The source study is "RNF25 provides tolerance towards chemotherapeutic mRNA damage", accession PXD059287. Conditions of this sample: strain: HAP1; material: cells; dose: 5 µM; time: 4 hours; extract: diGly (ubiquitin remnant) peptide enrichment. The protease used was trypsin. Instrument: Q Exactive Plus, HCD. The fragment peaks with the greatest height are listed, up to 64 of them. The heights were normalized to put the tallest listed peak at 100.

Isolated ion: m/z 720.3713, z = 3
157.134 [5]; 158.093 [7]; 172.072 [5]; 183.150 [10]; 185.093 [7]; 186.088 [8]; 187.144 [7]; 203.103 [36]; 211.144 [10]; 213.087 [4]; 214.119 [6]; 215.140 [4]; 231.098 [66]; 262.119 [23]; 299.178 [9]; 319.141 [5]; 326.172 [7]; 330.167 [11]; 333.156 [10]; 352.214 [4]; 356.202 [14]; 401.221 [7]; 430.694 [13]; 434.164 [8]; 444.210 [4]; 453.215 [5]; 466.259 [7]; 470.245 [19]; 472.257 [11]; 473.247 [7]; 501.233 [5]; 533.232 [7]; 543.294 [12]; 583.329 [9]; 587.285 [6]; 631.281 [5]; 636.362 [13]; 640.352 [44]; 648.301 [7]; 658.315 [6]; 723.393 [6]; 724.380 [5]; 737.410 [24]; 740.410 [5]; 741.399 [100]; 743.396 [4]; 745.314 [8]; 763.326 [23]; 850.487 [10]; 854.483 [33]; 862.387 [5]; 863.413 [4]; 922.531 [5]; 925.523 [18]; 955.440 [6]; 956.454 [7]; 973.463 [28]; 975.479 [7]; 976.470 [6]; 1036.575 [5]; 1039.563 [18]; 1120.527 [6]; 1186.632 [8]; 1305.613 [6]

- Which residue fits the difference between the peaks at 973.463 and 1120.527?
  The residue matching the gap of 147.064 is phenylalanine (F), residue mass 147.068.

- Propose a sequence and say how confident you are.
  TEVNGFDPLFNAITGLNGSGK[Label:13C(6)15N(2)]
Confidence: 0.99

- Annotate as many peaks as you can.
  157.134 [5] [unassigned]; 158.093 [7] [internal NA-CO]; 172.072 [5] [internal NG]; 183.150 [10] [internal PL-CO]; 185.093 [7] [unassigned]; 186.088 [8] [internal NA]; 187.144 [7] [internal IT-CO]; 203.103 [36] [a2+]; 211.144 [10] [internal PL]; 213.087 [4] [b2-H2O+]; 214.119 [6] [internal VN]; 215.140 [4] [internal IT]; 231.098 [66] [b2+]; 262.119 [23] [internal FN]; 299.178 [9] [y3+]; 319.141 [5] [internal NGF]; 326.172 [7] [internal DPL]; 330.167 [11] [b3+]; 333.156 [10] [internal FNA]; 352.214 [4] [unassigned]; 356.202 [14] [y4+]; 401.221 [7] [unassigned]; 430.694 [13] [unassigned]; 434.164 [8] [internal NGFD]; 444.210 [4] [b4+]; 453.215 [5] [y5-NH3+]; 466.259 [7] [unassigned]; 470.245 [19] [y5+]; 472.257 [11] [internal PLFN]; 473.247 [7] [unassigned]; 501.233 [5] [b5+]; 533.232 [7] [unassigned]; 543.294 [12] [internal PLFNA]; 583.329 [9] [y6+]; 587.285 [6] [unassigned]; 631.281 [5] [unassigned]; 636.362 [13] [unassigned]; 640.352 [44] [y7+]; 648.301 [7] [b6+]; 658.315 [6] [unassigned]; 723.393 [6] [y8-H2O+]; 724.380 [5] [unassigned]; 737.410 [24] [unassigned]; 740.410 [5] [unassigned]; 741.399 [100] [y8+]; 743.396 [4] [unassigned]; 745.314 [8] [b7-H2O+]; 763.326 [23] [b7+]; 850.487 [10] [unassigned]; 854.483 [33] [y9+]; 862.387 [5] [unassigned]; 863.413 [4] [unassigned]; 922.531 [5] [unassigned]; 925.523 [18] [y10+]; 955.440 [6] [unassigned]; 956.454 [7] [unassigned]; 973.463 [28] [b9+]; 975.479 [7] [unassigned]; 976.470 [6] [unassigned]; 1036.575 [5] [unassigned]; 1039.563 [18] [y11+]; 1120.527 [6] [b10+]; 1186.632 [8] [y12+]; 1305.613 [6] [b12+]